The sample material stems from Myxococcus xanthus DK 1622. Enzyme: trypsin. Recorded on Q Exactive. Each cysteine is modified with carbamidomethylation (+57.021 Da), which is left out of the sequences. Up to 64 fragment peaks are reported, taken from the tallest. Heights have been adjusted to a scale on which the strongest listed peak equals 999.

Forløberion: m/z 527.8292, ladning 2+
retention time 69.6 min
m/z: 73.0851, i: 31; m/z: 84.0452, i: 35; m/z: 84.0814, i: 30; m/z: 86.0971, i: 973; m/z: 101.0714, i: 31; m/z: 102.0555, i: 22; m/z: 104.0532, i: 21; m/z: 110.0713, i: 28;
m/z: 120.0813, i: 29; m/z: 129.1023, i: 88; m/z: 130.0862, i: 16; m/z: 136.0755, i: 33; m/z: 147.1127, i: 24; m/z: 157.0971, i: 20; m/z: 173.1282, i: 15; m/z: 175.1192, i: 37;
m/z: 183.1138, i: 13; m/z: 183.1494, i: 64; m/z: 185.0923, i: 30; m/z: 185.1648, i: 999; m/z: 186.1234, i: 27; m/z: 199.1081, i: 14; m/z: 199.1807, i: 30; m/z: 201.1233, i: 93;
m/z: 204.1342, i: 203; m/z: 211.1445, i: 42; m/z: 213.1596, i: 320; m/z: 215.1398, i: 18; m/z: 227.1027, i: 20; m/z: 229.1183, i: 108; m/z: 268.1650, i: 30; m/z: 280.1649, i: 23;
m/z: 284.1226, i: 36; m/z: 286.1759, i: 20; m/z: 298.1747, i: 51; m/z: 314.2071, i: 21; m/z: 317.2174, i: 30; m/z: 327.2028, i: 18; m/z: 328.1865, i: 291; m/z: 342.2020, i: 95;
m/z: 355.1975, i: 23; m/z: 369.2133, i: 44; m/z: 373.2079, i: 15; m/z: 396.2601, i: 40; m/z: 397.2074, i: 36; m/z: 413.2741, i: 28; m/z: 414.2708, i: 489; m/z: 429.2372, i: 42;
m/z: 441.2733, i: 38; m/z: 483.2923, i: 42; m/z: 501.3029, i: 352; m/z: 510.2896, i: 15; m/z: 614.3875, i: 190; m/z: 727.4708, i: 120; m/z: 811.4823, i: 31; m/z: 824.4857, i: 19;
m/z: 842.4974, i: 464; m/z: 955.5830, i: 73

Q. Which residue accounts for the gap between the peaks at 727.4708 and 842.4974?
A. It works out to 115.0266, which fits aspartate (D) (residue mass 115.0269).

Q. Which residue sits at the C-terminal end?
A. Lysine, symbol K.

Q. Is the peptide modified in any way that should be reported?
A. Negative.

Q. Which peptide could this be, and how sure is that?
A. VLDLISPIGK - 0.99

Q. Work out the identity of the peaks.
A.
84.0814	imm K-NH3
86.0971	imm L/I
129.1023	y1-H2O
130.0862	y1-NH3
147.1127	y1
157.0971	int. SP-CO
173.1282	int. IS-CO
183.1138	int. IS-H2O
183.1494	int. PI-CO
185.0923	int. SP
185.1648	a2
186.1234	y2-H2O
201.1233	int. IS
204.1342	y2
211.1445	int. PI
213.1596	b2
229.1183	int. LD
268.1650	int. PIG
280.1649	int. ISP-H2O
298.1747	int. ISP
314.2071	int. LIS
317.2174	y3
328.1865	b3
342.2020	int. LDL
355.1975	int. SPIG
396.2601	y4-H2O
413.2741	a4
414.2708	y4
429.2372	int. DLIS
441.2733	b4
483.2923	y5-H2O
501.3029	y5
614.3875	y6
727.4708	y7
824.4857	y8-H2O
842.4974	y8
955.5830	y9

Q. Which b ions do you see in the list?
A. b2, b3 and b4.